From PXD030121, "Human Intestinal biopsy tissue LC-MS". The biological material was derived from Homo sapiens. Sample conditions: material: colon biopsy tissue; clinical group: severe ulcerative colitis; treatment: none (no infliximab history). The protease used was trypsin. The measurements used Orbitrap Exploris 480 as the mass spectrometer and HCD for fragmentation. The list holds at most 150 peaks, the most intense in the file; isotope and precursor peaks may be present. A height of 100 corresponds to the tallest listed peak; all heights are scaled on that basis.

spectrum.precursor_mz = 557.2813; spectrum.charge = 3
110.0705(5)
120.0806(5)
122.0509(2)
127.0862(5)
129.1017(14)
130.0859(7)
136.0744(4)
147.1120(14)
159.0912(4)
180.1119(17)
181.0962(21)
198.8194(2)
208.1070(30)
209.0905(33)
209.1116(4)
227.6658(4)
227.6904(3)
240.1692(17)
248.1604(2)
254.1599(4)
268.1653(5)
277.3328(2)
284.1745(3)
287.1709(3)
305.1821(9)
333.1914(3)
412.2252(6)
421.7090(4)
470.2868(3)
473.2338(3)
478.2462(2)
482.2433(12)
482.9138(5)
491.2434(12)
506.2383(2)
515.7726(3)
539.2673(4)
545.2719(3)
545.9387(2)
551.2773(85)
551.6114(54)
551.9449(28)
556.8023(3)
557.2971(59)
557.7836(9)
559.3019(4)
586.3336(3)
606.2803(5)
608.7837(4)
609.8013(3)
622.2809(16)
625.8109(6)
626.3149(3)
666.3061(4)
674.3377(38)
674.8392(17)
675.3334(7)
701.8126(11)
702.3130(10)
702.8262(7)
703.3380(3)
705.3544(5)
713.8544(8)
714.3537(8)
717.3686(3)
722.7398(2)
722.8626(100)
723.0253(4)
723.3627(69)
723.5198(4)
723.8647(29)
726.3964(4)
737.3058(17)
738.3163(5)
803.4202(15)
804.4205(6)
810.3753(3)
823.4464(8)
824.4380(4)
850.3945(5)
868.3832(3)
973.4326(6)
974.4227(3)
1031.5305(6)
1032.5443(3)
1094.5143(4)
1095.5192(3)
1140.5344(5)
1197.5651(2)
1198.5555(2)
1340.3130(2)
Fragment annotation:
ion	m/z
y(1) +K	147.1120
y(2) +T	248.1604
y(3) +G	305.1821
y(5) +GE	491.2434
y(6) +M	622.2809
y(7) +D	737.3058
y(8) +L	850.3945
y(10) +PF	1094.5143
y(11)^2+ +R	625.8109
y(12)^2+ +P	674.3377
y(13)^2+ +P	722.8626
y(13)^3+	482.2433
y(1)-H2O	129.1017
y(1)-NH3	130.0859
y(3)-H2O	287.1709
y(5)-H2O	473.2338
y(13)-H2O^2+	713.8544
y(13)-NH3^2+	714.3537
b(2)-H2O	208.1070
b(2)-NH3	209.0905
b(5)-NH3	559.3019
b(7)-NH3	803.4202
b(9)-NH3	1031.5305
b(9)-H2O^2+	515.7726
b(11)-H2O^2+	609.8013
precursor-H2O^3+	551.2773
internal PR	254.1599
imm(F)	120.0806
b(2)-H2O 13C	209.1116
precursor-H2O^3+ 13C	551.6114
precursor-H2O^3+ 13C2	551.9449
y(11)^2+ 13C	626.3149
y(12)^2+ 13C	674.8392
y(13)^2+ 13C	723.3627
y(13)^2+ 13C2	723.8647
b(7)-NH3 13C	804.4205
y(10) 13C	1095.5192
Match: QPPPRPFLDMGEGTK (confidence 99%)
Modifications: none
Calculated monoisotopic mass: 1668.8294 Da
Bond coverage: 11 of 14
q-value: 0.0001
Source protein: B-cell antigen receptor complex-associated protein alpha chain (CD79A, P11912)
Location: 127-141
Taxon: Homo sapiens
Observed mass: 1668.822 Da
Order not fixed by the main ion series: Q1-P2, P6-F7, G11-E12